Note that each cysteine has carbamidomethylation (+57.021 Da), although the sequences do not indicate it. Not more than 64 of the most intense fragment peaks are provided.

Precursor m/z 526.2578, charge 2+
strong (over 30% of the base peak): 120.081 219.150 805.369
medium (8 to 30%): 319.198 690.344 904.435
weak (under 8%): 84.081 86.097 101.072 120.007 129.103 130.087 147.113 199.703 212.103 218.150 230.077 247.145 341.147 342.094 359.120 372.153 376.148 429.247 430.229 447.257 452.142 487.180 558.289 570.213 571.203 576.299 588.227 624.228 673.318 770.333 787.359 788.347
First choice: FVDNEQTAK (confident)
Elemental formula: C45H70N12O17; Monoisotopic mass: 1050.4982 Da; Precursor error: +2.7 ppm; Share of listed intensity explained: 93%; Bond coverage: 8 of 8; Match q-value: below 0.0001; From protein: Bacterial extracellular solute-binding protein, family 7 (FUT82_13075, A0A0B7GRG4); Order not shown by the fragments: none
Peak identities:
147.113	y1
218.150	y2
319.198	y3
447.257	y4
576.299	y5
690.344	y6
805.369	y7
904.435	y8
247.145	b2
129.103	y1-H2O
130.087	y1-NH3
429.247	y4-H2O
430.229	y4-NH3
558.289	y5-H2O
673.318	y6-NH3
787.359	y7-H2O
788.347	y7-NH3
588.227	b5-NH3
219.150	a2
230.077	int DN
359.120	int DNE
372.153	int NEQ
487.180	int DNEQ
84.081	imm K-NH3
101.072	imm Q
120.081	imm F

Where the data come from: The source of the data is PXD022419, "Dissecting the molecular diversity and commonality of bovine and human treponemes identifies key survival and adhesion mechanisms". The sample: organism: Treponema phagedenis; material: cell pellet. Digestion enzyme: trypsin. Acquisition instrument: Q Exactive.